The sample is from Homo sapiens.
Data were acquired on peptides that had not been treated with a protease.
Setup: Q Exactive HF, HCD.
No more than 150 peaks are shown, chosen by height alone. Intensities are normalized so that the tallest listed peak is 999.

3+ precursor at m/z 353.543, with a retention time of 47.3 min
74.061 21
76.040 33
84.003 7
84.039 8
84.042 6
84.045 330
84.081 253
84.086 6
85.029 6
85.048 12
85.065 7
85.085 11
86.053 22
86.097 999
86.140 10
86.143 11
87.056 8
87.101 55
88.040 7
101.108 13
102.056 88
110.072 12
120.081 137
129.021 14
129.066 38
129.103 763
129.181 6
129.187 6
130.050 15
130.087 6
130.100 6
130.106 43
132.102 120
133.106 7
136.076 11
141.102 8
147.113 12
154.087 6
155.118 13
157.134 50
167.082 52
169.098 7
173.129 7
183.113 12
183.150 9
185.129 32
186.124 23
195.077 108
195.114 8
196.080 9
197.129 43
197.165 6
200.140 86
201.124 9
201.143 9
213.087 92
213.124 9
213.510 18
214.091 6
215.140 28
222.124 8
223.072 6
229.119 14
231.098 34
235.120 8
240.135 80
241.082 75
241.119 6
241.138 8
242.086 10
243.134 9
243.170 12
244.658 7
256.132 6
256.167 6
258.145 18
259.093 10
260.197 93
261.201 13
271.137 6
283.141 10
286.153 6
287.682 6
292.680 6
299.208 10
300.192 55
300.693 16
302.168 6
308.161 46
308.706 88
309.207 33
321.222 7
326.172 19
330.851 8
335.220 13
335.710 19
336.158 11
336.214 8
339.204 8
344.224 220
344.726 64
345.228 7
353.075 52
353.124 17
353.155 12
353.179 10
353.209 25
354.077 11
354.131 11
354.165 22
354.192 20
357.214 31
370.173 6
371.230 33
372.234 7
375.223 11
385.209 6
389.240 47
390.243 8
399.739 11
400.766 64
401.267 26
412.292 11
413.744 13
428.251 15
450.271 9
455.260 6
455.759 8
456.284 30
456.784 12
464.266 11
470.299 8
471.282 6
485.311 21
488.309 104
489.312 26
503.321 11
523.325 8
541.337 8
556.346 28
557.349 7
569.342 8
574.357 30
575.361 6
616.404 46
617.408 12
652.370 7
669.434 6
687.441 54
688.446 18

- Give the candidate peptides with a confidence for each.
  EEIAKVEKL [99%]

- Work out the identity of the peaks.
  132.10 is y(1); 260.20 is y(2); 389.24 is y(3); 488.31 is y(4); 244.66 is y(4)^2; 616.40 is y(5); 308.71 is y(5)^2; 687.44 is y(6); 344.22 is y(6)^2; 400.77 is y(7)^2; 259.09 is b(2); 464.27 is b(8)^2; 243.17 is y(2)-17; 371.23 is y(3)-18; 470.30 is y(4)-18; 471.28 is y(4)-17; 300.19 is y(5)-17^2; 669.43 is y(6)-18; 335.22 is y(6)-18^2; 335.71 is y(6)-17^2; 456.28 is y(8)-18^2; 241.08 is b(2)-18; 652.37 is b(6)-18; 455.26 is b(8)-18^2; 102.06 is a(1); 231.10 is a(2); 157.13 is int(IA-28); 185.13 is int(IA); 200.14 is int(AK); 201.12 is int(VE-28); 215.14 is int(EI-28); 229.12 is int(VE); 240.14 is int(EK-18); 243.13 is int(EI); 258.15 is int(EK); 299.21 is int(AKV); 339.20 is int(KVE-18); 357.21 is int(KVE); 412.29 is int(IAKV); 428.25 is int(AKVE); 485.31 is int(KVEK); 84.05 is imm(E-18); 84.08 is imm(K-17); 86.10 is imm(L/I); 101.11 is imm(K); 133.11 is y(1)+i; 201.14 is int(AK)+i; 241.14 is int(EK-18)+i; 242.09 is b(2)-18+i; 261.20 is y(2)+i; 300.69 is y(5)-17^2+i; 309.21 is y(5)^2+i; 336.21 is y(6)-17^2+i; 344.73 is y(6)^2+i; 345.23 is y(6)^2+2i; 372.23 is y(3)-18+i; 390.24 is y(3)+i; 401.27 is y(7)^2+i; 456.78 is y(8)-18^2+i; 489.31 is y(4)+i; 617.41 is y(5)+i; 688.45 is y(6)+i